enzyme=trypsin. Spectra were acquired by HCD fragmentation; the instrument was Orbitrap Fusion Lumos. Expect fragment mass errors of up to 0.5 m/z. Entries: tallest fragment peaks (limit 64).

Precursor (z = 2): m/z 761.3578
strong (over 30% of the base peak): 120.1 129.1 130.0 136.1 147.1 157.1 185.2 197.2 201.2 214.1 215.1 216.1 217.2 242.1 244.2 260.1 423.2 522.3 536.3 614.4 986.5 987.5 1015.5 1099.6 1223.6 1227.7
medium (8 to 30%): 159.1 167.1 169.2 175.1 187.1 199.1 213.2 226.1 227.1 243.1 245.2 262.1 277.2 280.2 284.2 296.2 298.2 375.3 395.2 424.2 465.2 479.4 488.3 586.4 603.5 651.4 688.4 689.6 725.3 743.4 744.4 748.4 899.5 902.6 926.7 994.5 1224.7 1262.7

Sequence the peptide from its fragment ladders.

The precursor, m/z 761.3578 with charge state 2+, has neutral mass 1520.701 Da.

Reading the y ions from the C-terminus, with water plus a proton (19.018) as the start:
y1 147.1: +128.1 = K/Q
y2 262.1: +115.0 = D
y3 375.3: +113.2 = L/I
y4 522.3: +147.0 = F
y5 651.4: +129.1 = E
y7 899.5: +248.1 = a gap that may be F + T, or M(+15.99) + T (this step gives no order)
y8 986.5: +87.0 = S
y9 1099.6: +113.1 = L/I
y10 1262.7: +163.1 = Y
MH+ minus the last y ion: 259.0 = a gap that may be C(+57.02) + V, or K/Q + M (this step gives no order)

Stepping through the b ions from the N-terminus, beginning from a proton (1.007):
b2 260.1: +259.1 = a gap that may be C(+57.02) + V, or K/Q + M (this step gives no order)
b3 423.2: +163.1 = Y
b4 536.3: +113.1 = L/I

Putting the steps together: [gap 259.1]YLS[gap 248.1]EFLD(K/Q). This is not a full sequence. Read L as L or I.

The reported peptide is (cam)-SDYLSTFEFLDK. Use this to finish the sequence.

Gap 259.1 -> (cam)-SD (259.080)
Gap 248.1 -> TF (248.116)
Whole peptide: calculated 1520.703 Da, measured 1520.701.

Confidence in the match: 90%
Marked peaks: 260.1 b2, 120.1 immonium F, 986.5 y8, 136.1 immonium Y, 423.2 b3, 129.1 y1-H2O, 242.1 b2-H2O, 1099.6 y9, 987.5 y8 13C, 522.3 y4, 147.1 y1, 536.3 b4, 899.5 y7, 1262.7 y10, 375.3 y3, 651.4 y5, 262.1 y2, 395.2 a3